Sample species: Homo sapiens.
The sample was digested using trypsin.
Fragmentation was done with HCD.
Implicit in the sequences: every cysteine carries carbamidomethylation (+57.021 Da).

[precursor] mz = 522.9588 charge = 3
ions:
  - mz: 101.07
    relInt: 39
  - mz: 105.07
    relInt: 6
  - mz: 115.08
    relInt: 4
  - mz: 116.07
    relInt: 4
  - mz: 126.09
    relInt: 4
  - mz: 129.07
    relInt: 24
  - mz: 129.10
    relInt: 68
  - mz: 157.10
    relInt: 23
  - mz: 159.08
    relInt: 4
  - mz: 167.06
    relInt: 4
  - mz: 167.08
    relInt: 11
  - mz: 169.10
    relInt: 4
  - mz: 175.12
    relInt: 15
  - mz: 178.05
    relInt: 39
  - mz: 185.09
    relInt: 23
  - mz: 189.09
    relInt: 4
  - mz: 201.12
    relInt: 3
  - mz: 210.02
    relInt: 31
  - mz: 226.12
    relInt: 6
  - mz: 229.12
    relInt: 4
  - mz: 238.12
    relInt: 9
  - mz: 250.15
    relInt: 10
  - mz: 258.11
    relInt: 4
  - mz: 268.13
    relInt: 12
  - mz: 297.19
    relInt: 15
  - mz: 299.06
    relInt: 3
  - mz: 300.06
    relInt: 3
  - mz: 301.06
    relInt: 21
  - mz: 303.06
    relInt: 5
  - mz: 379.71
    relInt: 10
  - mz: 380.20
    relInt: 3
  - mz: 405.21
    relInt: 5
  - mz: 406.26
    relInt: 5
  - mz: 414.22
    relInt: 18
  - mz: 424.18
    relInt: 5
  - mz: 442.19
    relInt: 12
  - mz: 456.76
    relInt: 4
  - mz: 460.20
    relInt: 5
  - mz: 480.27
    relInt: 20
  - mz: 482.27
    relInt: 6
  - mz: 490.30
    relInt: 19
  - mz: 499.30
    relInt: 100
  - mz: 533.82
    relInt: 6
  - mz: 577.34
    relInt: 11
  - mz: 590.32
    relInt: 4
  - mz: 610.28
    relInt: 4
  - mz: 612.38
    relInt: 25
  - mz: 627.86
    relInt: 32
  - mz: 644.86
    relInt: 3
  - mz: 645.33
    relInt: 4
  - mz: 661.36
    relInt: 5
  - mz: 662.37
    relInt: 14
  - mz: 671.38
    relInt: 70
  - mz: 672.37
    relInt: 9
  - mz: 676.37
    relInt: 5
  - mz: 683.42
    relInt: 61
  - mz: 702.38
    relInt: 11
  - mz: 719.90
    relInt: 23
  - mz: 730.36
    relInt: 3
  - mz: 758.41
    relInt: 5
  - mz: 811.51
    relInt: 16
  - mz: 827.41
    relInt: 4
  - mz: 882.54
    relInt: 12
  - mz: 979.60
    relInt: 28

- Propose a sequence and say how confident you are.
    GAPSTSSPAKALPQVR (confident, 99%)

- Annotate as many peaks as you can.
  y4 499.30, y13++ 671.38, y6 683.42, a2 101.07, y12++ 627.86, y9 979.60, y5 612.38, b2 129.07, internal-PS 185.09, internal-PS-CO 157.10, y14++ 719.90, y14+++ 480.27, y9++ 490.30, y7 811.51, internal-PAK 297.19, y1 175.12, y13-H2O++ 662.37, y8 882.54, internal-PS-H2O 167.08, y11++ 577.34, y4++ 250.15, b3 226.12, y4-NH3 482.27, y10++ 533.82, y7++ 406.26, internal-PSTSS 460.20, internal-AP 169.10, internal-ST 189.09